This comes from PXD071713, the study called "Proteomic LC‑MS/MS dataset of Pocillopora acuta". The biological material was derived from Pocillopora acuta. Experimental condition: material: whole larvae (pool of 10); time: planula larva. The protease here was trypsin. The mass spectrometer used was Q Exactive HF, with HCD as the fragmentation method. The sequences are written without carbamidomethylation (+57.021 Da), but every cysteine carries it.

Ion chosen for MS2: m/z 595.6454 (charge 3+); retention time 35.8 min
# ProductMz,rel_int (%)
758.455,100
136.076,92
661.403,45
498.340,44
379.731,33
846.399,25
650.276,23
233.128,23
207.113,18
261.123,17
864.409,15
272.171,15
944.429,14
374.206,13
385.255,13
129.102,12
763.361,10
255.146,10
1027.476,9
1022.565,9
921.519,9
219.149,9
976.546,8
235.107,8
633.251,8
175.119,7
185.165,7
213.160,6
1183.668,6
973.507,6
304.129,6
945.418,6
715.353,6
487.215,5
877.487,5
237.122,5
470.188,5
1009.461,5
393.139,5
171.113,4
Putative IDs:
1) KEDNYLTYPYLIPR | near certain, 99%
Mods: none; Formula: C84H125N19O24; Theoretical neutral mass: 1783.9145 Da; Intensity explained: 82%; Neutral mass: 1783.914 Da; Residues the ladder does not order: K1-N4
Fragment annotation: 758.455 y6, 136.076 immonium Y, 661.403 y5, 498.340 y4, 379.731 y6++, 846.399 b7-H2O, 650.276 b5, 233.128 int YP-CO, 261.123 int YP, 864.409 b7, 272.171 y2, 374.206 int PYL, 385.255 y3, 763.361 b6, 255.146 y2-NH3, 1027.476 b8, 1022.565 y8, 921.519 y7, 235.107 b4-H2O++, 633.251 b5-NH3, 175.119 y1, 487.215 b4, 470.188 b4-NH3, 1009.461 b8-H2O, 393.139 int DNY